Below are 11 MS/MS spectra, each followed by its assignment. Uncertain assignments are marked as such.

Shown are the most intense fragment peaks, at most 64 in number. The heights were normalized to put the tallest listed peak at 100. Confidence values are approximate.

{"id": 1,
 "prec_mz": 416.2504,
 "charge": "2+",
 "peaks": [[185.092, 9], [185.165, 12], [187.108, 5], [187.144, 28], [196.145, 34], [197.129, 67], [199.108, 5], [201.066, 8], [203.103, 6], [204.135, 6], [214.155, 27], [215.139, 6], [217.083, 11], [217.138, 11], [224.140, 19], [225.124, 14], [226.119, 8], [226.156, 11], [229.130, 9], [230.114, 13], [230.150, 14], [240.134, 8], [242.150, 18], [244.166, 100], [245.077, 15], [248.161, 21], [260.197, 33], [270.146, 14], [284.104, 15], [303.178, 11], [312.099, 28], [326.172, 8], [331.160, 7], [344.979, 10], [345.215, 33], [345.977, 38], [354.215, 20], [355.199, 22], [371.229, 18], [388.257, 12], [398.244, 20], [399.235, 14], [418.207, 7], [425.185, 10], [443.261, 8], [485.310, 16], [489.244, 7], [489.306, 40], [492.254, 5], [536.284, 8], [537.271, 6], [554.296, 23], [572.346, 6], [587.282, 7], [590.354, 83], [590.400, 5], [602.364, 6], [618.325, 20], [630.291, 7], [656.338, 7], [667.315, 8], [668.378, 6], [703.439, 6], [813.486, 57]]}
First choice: QLTTQLK
Certainty: 0.90
Elemental formula: C36H66N10O12
Calculated mass: 830.4862 Da
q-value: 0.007
Protein match: Protein GCN20 (GCN20, P43535)
Interpreted peaks: {"y5": 590.354, "y4": 489.306, "y2": 260.197, "a2": 214.155, "b5-H2O": 554.296, "b2-H2O": 224.140, "b2": 242.150, "y3-NH3": 371.229, "b2-NH3": 225.124, "y3": 388.257, "b3-NH3": 326.172, "int TTQ": 331.160, "y5-H2O": 572.346, "y6": 703.439}

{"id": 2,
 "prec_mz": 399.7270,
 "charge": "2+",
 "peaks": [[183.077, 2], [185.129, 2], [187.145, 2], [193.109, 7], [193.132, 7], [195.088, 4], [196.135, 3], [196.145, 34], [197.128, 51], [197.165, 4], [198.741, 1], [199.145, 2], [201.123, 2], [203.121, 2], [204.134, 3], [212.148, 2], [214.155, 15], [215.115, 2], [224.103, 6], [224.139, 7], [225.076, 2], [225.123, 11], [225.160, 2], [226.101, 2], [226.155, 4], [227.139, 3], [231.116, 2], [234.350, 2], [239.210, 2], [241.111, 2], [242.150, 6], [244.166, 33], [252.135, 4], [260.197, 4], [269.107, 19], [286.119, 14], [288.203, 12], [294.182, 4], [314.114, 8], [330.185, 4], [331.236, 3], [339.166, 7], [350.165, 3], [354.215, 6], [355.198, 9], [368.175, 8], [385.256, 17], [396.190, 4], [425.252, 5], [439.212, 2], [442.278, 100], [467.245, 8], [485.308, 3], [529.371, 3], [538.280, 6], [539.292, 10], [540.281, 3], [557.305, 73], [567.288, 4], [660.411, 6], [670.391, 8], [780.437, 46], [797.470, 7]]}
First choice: QLDGPLR
Certainty: 0.95
Elemental formula: C34H59N11O11
Calculated mass: 797.4396 Da
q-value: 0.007
Protein match: Reduced viability upon starvation protein 161 (RVS161, P25343)
Interpreted peaks: {"y4": 442.278, "y5": 557.305, "y3": 385.256, "a2": 214.155, "y2": 288.203, "b2-NH3": 225.123, "y5-H2O": 539.292, "y6": 670.391, "b3-H2O": 339.166, "b2-H2O": 224.139, "b2": 242.150, "y4-NH3": 425.252, "b4-H2O": 396.190, "y5-NH3": 540.281}

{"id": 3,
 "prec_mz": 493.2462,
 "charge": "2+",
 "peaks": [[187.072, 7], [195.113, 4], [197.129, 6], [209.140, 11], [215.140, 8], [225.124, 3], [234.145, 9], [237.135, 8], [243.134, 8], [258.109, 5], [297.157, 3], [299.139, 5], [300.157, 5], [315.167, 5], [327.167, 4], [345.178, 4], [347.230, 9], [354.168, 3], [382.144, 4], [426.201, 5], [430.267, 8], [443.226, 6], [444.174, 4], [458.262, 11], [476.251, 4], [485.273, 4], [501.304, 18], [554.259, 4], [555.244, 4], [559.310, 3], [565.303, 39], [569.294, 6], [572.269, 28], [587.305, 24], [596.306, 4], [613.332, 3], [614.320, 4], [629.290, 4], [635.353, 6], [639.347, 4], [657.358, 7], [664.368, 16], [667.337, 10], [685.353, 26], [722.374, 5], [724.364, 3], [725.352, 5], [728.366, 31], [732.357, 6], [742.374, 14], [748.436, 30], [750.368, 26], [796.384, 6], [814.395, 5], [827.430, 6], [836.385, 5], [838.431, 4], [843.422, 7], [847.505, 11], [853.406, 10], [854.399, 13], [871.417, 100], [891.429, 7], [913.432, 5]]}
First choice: unassigned

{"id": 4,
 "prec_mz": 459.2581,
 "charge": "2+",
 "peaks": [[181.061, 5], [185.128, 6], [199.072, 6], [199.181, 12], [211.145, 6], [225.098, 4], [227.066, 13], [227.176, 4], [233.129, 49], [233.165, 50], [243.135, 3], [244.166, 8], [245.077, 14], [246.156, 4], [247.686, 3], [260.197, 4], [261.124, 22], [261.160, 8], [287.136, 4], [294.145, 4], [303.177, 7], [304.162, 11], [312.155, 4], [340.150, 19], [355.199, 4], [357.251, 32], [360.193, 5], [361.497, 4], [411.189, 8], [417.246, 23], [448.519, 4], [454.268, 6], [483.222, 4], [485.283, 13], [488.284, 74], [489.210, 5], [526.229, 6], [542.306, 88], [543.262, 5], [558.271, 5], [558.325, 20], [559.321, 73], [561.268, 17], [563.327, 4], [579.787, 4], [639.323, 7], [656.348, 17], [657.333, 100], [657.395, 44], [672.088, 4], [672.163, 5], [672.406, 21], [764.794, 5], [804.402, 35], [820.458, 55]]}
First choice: none found

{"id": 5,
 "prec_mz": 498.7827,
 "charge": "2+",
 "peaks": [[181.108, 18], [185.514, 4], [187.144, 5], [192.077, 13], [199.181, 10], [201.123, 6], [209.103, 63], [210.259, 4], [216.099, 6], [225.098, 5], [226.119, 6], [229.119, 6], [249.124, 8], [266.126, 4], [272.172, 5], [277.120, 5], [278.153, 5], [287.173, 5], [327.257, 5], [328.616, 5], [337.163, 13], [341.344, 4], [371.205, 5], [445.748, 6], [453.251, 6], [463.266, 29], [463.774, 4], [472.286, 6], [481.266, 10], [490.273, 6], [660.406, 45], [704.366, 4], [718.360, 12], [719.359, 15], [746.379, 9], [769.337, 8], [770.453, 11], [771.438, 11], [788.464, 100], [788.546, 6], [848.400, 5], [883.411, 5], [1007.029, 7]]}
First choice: no confident match

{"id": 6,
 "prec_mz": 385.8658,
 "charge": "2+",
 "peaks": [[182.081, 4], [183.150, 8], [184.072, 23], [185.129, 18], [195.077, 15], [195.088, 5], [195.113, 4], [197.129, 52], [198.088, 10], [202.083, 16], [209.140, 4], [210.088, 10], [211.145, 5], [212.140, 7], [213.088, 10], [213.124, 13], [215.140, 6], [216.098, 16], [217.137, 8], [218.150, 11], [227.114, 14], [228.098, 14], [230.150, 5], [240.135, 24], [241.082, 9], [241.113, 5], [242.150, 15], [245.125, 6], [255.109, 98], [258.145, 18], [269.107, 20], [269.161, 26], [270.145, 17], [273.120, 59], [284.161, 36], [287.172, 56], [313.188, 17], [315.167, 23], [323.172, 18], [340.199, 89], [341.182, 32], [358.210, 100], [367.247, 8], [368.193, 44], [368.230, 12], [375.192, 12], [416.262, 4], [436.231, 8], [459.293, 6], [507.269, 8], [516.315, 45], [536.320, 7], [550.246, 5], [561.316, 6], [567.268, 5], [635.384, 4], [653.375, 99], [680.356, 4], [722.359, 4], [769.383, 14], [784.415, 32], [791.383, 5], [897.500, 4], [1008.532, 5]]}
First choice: no confident match

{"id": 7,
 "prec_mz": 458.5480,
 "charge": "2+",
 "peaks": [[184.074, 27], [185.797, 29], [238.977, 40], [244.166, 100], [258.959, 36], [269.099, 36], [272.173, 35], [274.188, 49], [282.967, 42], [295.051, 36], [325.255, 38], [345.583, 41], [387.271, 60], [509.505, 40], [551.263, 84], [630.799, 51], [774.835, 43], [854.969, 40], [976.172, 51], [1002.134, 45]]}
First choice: unknown

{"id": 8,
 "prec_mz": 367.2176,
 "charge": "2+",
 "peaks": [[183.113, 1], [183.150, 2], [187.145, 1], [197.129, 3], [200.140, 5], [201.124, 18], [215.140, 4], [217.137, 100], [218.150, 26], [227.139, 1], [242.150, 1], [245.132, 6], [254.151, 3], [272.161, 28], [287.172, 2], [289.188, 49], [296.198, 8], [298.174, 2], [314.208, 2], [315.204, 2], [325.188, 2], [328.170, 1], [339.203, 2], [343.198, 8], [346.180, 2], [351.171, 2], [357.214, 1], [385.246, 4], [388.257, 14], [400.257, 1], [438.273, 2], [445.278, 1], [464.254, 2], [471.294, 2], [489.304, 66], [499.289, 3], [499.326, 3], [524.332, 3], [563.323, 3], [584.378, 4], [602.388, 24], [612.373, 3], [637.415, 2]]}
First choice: unknown

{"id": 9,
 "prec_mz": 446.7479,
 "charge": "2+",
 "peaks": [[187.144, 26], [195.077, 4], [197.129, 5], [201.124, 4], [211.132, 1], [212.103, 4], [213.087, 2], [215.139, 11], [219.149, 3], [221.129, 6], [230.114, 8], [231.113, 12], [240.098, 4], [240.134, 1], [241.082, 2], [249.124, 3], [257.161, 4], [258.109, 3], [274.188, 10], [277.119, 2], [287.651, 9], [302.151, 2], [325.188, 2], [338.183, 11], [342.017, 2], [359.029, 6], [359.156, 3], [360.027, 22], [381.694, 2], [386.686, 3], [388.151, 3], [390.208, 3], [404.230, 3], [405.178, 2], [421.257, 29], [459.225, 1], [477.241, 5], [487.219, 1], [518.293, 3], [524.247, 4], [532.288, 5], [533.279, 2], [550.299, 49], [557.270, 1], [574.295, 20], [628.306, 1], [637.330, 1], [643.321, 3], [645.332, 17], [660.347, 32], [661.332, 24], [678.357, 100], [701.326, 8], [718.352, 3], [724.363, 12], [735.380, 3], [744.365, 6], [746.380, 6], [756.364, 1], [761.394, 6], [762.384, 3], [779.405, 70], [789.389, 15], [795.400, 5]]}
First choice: LTQEFVR
Certainty: 0.98
Elemental formula: C40H65N11O12
Calculated mass: 891.4814 Da
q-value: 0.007
Protein match: ATP-dependent RNA helicase DRS1 (DRS1, P32892)
Interpreted peaks: {"y5": 678.357, "y6": 779.405, "y4": 550.299, "y5-H2O": 660.347, "y3": 421.257, "a2": 187.144, "y5-NH3": 661.332, "b2": 215.139, "y2": 274.188, "int TQ": 230.114, "y6-H2O": 761.394, "b2-H2O": 197.129, "y4-H2O": 532.288, "int TQ-H2O": 212.103, "y2-NH3": 257.161, "int QE-H2O": 240.098, "y3-NH3": 404.230, "int TQE": 359.156, "y6(2+)": 390.208, "y6-NH3": 762.384, "int QE": 258.109, "int EF-CO": 249.124, "b3-H2O": 325.188, "y6-NH3(2+)": 381.694, "int QEF": 405.178, "int EF": 277.119}

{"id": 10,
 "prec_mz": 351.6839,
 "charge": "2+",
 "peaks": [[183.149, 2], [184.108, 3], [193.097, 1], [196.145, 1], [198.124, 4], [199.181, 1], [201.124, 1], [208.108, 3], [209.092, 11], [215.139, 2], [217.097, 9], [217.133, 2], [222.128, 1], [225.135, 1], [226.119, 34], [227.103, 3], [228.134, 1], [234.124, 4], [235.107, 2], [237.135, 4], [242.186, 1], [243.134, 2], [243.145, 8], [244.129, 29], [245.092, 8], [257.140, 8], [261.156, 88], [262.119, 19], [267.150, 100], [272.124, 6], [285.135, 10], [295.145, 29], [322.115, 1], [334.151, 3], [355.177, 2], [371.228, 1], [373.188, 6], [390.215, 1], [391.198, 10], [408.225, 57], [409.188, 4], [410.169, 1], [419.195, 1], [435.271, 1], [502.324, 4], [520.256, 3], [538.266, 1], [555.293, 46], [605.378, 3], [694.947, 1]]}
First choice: unassigned

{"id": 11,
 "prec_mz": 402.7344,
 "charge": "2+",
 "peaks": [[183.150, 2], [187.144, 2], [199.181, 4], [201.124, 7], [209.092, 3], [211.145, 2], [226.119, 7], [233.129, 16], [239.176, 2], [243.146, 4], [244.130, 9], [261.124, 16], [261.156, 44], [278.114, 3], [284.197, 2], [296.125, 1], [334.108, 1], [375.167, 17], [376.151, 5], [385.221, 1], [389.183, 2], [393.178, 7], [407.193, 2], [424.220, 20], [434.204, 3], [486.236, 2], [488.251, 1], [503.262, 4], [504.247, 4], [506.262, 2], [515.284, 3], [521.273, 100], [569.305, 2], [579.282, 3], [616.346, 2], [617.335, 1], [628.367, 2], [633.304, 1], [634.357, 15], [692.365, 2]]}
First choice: GLIPYNK
Certainty: 0.85
Elemental formula: C38H61N9O10
Calculated mass: 803.4541 Da
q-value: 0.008
Protein match: Elongation factor 1-gamma 2 (TEF4, P36008)
Interpreted peaks: {"y4": 521.273, "y2": 261.156, "y3": 424.220, "int PYN": 375.167, "int PY-CO": 233.129, "int PY": 261.124, "y5": 634.357, "y2-NH3": 244.130, "y2-H2O": 243.146, "y4-H2O": 503.262, "y4-NH3": 504.247, "int YN": 278.114, "y3-NH3": 407.193, "b3": 284.197, "int IP": 211.145, "int IP-CO": 183.150, "y5-NH3": 617.335, "int IPYN": 488.251}

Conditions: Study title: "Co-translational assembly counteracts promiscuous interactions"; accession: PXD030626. The sample comes from Saccharomyces cerevisiae. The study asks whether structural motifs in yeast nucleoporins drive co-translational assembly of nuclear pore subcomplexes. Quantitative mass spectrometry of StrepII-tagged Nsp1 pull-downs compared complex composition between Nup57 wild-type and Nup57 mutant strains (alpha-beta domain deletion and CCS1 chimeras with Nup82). Strep-Tactin affinity pull-down eluates reduced (TCEP), alkylated (IAA), S-trap tryptic digestion, OASIS desalting; nano-LC C18 (50 cm) 90 min gradient, data-dependent HCD on Orbitrap Fusion Lumos. The proteins underwent trypsin digestion. Spectra from Orbitrap Fusion Lumos. The software merged each recognised isotope cluster into one peak at charge 1.